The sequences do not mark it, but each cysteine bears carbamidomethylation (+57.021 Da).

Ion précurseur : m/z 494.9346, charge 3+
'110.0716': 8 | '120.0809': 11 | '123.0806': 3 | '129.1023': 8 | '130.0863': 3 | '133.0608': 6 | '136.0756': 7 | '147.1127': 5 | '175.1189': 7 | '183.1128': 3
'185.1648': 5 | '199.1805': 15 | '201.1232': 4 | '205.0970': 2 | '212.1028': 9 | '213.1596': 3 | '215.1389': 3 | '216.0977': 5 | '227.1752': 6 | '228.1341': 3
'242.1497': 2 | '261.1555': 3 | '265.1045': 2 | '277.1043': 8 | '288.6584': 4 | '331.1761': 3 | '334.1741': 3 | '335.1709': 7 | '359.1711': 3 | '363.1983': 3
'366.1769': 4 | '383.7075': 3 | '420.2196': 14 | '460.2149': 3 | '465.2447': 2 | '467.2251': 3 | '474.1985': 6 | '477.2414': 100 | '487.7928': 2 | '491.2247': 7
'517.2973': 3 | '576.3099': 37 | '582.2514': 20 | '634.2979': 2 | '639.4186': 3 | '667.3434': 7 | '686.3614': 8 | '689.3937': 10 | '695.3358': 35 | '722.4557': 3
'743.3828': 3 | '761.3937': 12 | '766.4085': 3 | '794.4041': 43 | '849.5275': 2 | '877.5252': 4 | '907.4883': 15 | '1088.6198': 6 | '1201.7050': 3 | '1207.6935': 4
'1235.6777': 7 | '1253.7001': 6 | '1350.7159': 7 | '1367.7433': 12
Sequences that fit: {"SQ(deam)IHDIVLVGGSTR": "low, 60%", "anything else": "low, 40%"}
Observed mass: 1481.782 Da
Matched peaks:
y1	175.1189
y3	363.1983
y4	420.2196
y5	477.2414
y6	576.3099
y6++	288.6584
y7	689.3937
b4	467.2251
b5	582.2514
b6	695.3358
b7	794.4041
b8	907.4883
y5-NH3	460.2149
a6	667.3434
a7	766.4085
internal-IV-CO	185.1648
internal-IV	213.1596
internal-IHD	366.1769
internal-HDIV	465.2447
imm. H	110.0716

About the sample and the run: The sample originates from Homo sapiens. Proteins were subjected to digestion with trypsin. The instrument in this experiment was Q Exactive HF. The software merged each recognised isotope cluster into one peak at charge 1.